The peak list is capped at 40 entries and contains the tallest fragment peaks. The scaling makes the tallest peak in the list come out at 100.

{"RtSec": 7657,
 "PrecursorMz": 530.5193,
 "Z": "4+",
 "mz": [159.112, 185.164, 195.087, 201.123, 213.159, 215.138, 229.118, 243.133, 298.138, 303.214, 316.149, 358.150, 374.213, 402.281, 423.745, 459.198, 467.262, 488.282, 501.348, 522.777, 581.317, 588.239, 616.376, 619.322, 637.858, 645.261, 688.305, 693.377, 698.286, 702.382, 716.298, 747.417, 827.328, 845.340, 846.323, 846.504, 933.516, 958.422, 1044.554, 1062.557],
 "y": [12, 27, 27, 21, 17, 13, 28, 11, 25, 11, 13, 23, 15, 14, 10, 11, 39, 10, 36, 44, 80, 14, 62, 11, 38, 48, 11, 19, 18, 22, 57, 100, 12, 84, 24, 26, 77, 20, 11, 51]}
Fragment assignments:
| m/z | ion |
|---|---|
| 303.214 | y2 +RK |
| 402.281 | y3 +V |
| 501.348 | y4 +V |
| 616.376 | y5 +D |
| 747.417 | y6 +M |
| 374.213 | y6++ |
| 423.745 | y7++ +V |
| 1062.557 | y9 +DT |
| 581.317 | y10++ +V |
| 637.858 | y11++ +L |
| 702.382 | y12++ +E |
| 195.087 | b2 +GH |
| 358.150 | b3 +Y |
| 459.198 | b4 +T |
| 588.239 | b5 +E |
| 645.261 | b6 +G |
| 716.298 | b7 +A |
| 845.340 | b8 +E |
| 958.422 | b9 +L |
| 1044.554 | y9-H2O |
| 522.777 | y9-H2O++ |
| 693.377 | y12-H2O++ |
| 698.286 | b7-H2O |
| 827.328 | b8-H2O |
| 688.305 | a7 |
| 185.164 | int. LV-CO |
| 201.123 | int. TV |
| 213.159 | int. LV |
| 215.138 | int. EL-CO |
| 243.133 | int. EL |
| 298.138 | int. VDT-H2O |
| 316.149 | int. VDT |
Top candidate: GHYTEGAELVDTVMDVVRK 99%
Formula: C91H147N25O31S
Error: +3.1 ppm
Explained intensity: 81%
Bonds covered: 15 of 18
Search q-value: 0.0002
Stretches of unproven order: G1-H2, D11-T12, R18-K19

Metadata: The protease here was trypsin. Spectra were acquired by HCD fragmentation; the instrument was Q Exactive HF.